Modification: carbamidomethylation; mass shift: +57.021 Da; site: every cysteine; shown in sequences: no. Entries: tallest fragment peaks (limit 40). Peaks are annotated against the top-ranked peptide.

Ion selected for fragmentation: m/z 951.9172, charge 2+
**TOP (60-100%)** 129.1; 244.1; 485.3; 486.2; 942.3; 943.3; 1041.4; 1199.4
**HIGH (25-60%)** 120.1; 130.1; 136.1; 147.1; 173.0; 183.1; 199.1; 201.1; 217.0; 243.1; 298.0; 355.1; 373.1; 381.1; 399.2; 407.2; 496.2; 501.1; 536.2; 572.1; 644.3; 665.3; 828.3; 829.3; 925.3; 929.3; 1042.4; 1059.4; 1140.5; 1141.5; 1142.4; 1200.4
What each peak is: 147.1 y1, 407.2 y3, 536.2 y4, 665.3 y5, 828.3 y6, 942.3 y7, 1041.4 y8, 1142.4 y9, 1199.4 y10, 201.1 b2, 129.1 y1-H2O, 183.1 b2-H2O, 298.0 b3-H2O, 173.0 a2, 120.1 immonium F, 136.1 immonium Y, 829.3 y6 M+1, 1042.4 y8 M+1, 1200.4 y10 M+1
Best hit: EADTDGDGTVNYEEFIK
Match confidence: 0.99
Modifications: none; Formula: C81H119N19O34; Calculated mass: 1901.8167 Da; Observed mass: 1901.820 Da; Residues whose order the peaks leave open: E1-A2, D3-D7, F15-I16

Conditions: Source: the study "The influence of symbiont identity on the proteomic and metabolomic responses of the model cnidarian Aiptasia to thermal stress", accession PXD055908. Taxon: Exaiptasia diaphana. Experimental condition: material: host tissue fraction (symbionts removed). Digestion protease: trypsin. The spectra come from Orbitrap Fusion Lumos, and fragmentation was by HCD. Fragments were measured at unit resolution, so match them within 0.5 m/z.